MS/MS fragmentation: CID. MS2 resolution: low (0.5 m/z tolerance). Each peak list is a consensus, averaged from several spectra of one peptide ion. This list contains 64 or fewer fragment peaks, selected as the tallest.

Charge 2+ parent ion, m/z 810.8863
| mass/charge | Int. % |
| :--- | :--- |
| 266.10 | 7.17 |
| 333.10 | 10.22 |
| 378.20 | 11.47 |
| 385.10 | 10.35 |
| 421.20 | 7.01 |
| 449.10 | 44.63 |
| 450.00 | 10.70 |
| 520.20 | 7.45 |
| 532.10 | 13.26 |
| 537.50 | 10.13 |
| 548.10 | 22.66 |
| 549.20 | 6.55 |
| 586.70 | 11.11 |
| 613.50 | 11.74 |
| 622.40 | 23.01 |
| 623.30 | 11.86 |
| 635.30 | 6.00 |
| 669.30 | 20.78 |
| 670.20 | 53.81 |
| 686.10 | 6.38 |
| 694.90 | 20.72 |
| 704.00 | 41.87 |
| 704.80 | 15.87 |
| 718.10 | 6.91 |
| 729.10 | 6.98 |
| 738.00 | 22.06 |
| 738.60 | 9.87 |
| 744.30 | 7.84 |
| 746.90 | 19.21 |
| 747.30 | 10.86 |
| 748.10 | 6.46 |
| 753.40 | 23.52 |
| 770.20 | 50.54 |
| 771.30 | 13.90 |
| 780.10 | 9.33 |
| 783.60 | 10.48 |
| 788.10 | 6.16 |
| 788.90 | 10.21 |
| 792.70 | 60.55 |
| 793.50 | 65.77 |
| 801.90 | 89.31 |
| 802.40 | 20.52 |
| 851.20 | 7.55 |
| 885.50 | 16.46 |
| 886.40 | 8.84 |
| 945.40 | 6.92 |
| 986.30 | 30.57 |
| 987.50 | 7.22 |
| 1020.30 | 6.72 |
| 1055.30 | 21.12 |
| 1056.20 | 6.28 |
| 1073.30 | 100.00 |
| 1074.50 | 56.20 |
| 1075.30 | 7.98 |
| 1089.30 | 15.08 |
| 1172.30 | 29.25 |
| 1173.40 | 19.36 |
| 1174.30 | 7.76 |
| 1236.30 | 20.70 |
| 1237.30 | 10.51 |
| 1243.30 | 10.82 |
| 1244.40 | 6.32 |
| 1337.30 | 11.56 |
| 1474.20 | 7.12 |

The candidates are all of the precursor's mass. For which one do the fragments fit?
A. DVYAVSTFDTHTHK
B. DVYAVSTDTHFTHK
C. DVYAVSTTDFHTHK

B, i.e. DVYAVSTDTHFTHK. Totals of matched b and y ions: 22 for A, 24 for B and 20 for C.

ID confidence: very high, 99%
Annotation: 266.10 = y2-H2O | 378.20 = b3 | 385.10 = y3 | 449.10 = b4 | 450.00 = b4 isotope | 520.20 = a5 | 532.10 = y4 | 548.10 = b5 | 549.20 = b5 isotope | 586.70 = y10 2+ | 622.40 = y11 2+ | 635.30 = b6 | 669.30 = y5 or b12 2+ | 694.90 = y12-H2O 2+ | 704.00 = y12 2+ | 718.10 = b7-H2O | 744.30 = y13-H2O 2+ | 753.40 = y13 2+ | 770.20 = y6 | 771.30 = y6 isotope | 801.90 = precursor-H2O 2+ | 851.20 = b8 | 986.30 = y8 | 1055.30 = y9-H2O | 1056.20 = y9-H2O isotope | 1073.30 = y9 | 1074.50 = y9 isotope | 1089.30 = b10 | 1172.30 = y10 | 1173.40 = y10 isotope | 1236.30 = b11 | 1237.30 = b11 isotope | 1243.30 = y11 | 1244.40 = y11 isotope | 1337.30 = b12